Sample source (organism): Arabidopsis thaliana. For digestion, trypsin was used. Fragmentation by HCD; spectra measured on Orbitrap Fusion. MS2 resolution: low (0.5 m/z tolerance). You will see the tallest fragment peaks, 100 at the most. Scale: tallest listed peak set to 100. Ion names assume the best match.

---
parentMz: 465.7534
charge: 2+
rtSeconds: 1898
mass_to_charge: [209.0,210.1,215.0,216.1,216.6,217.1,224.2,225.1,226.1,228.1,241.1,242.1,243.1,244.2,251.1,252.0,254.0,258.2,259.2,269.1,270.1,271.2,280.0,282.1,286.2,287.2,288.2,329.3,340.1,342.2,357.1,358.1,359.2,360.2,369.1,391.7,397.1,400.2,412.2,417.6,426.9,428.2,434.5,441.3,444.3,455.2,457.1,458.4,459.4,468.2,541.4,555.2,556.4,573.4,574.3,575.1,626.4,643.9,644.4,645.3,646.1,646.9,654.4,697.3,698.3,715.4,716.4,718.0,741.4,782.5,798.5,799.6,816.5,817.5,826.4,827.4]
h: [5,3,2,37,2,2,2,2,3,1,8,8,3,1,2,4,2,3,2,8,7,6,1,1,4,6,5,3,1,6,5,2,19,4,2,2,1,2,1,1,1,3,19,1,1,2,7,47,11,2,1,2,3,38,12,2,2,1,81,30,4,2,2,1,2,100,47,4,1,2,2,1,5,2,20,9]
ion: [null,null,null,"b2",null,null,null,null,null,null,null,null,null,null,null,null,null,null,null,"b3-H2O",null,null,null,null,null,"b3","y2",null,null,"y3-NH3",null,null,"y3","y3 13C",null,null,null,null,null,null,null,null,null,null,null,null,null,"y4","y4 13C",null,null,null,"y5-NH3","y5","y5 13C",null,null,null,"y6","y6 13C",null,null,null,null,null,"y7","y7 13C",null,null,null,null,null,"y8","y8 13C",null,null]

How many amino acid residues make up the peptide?
The peptide has 9 residues.

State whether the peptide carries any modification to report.
No modification to report.

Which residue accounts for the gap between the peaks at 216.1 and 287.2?
Gap of 71.1 observed, consistent with residue mass 71.0 for alanine (A).

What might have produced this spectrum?
NTAADVALR (99%)

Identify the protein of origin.
ERBB-3 BINDING PROTEIN 1 (EBP1, Q96327), residues 146 to 154.